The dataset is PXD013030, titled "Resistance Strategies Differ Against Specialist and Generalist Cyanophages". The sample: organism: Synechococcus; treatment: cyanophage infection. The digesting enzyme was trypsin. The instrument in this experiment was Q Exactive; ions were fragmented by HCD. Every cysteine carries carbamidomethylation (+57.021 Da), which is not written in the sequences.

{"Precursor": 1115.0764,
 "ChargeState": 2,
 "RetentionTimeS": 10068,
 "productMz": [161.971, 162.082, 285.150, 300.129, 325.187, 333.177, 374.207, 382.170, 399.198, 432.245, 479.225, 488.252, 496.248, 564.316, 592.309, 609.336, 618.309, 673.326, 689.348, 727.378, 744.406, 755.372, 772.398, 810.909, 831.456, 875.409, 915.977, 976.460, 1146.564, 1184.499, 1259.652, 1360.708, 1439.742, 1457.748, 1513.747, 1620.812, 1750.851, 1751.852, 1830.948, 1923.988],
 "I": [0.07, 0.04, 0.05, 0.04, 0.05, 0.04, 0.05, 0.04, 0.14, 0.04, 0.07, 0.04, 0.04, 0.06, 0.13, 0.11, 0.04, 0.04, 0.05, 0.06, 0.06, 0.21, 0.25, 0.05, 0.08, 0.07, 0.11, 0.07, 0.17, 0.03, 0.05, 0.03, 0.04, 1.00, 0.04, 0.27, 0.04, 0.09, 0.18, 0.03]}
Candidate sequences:
1. VGQNPIYPTLGLTGEAGEVADK - 99%
PTMs: none
Chemical formula: C98H157N25O34
Calculated mass: 2228.1325 Da
Error: +2.6 ppm
Bond coverage: 12 of 21
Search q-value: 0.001
Measured neutral mass: 2228.138 Da
Order taken from the database: V1-N4, P8-T9, G11-L12, G14-E15, G17-E18, A20-K22
Peak labels: y15 1457.748; y16 1620.812; b7 772.398; b7-NH3 755.372; y18 1830.948; y12 1146.564; b4 399.198; b6-NH3 592.309; b6 609.336; y18++ 915.977; b5-NH3 479.225; y10 976.460; y9 875.409; a7 744.406; y7 689.348; int(PIY) 374.207; int(NPI) 325.187; y13 1259.652; y16++ 810.909; y3 333.177; y15-H2O 1439.742; y6 618.309; y4 432.245; int(GQN) 300.129; int(NPIY) 488.252; b4-NH3 382.170; b5 496.248